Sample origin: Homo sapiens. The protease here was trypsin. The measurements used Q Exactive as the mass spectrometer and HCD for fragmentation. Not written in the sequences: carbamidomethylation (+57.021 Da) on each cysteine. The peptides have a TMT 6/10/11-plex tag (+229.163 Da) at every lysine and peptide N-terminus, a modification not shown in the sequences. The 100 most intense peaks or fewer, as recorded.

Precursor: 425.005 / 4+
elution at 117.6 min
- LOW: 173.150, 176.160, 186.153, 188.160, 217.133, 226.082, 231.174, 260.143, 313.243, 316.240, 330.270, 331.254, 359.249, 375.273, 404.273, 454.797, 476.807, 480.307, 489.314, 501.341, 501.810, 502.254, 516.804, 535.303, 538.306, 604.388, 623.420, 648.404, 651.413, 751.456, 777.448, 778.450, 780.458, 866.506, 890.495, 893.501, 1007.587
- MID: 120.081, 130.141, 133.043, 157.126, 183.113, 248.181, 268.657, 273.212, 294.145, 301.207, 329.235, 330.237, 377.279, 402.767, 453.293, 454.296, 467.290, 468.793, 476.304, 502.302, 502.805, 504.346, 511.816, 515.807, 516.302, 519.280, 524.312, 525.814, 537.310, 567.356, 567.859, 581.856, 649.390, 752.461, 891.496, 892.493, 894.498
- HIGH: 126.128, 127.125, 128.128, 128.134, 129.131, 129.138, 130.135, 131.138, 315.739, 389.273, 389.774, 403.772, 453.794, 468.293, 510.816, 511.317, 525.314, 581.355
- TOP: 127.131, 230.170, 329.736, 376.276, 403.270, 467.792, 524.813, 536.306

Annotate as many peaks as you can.
376.276: y1, 536.306: y2, 268.657: y2^2, 649.390: y3, 301.207: b1, 329.736: b2^2, 403.270: b3^2, 467.792: b4^2, 524.813: b5^2, 581.355: b6^2, 359.249: y1-17, 519.280: y2-17, 260.143: y2-17^2, 515.807: b5-18^2, 516.302: b5-17^2, 273.212: a1, 120.081: imm. F, 133.043: imm. C(cam), 230.170: tag ion, 126.128: tag reporter, 127.125: tag reporter, 127.131: tag reporter, 128.128: tag reporter, 128.134: tag reporter, 129.131: tag reporter, 129.138: tag reporter, 130.135: tag reporter, 130.141: tag reporter, 131.138: tag reporter, 231.174: tag ion+i, 330.237: b2^2+i, 377.279: y1+i, 403.772: b3^2+i, 404.273: b3^2+2i, 468.293: b4^2+i, 468.793: b4^2+2i, 516.804: b5-17^2+i, 525.314: b5^2+i, 525.814: b5^2+2i, 537.310: y2+i, 581.856: b6^2+i

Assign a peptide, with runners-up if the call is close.
AKFENLCK
Match confidence: firm

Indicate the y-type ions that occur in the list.
y1, y2 and y3.

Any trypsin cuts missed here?
1, namely after K2.

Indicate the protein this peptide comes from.
Heat shock protein HSP 90-beta (HSP90AB1, P08238), residues 558 to 565; it is shared, with other genes numbering 1.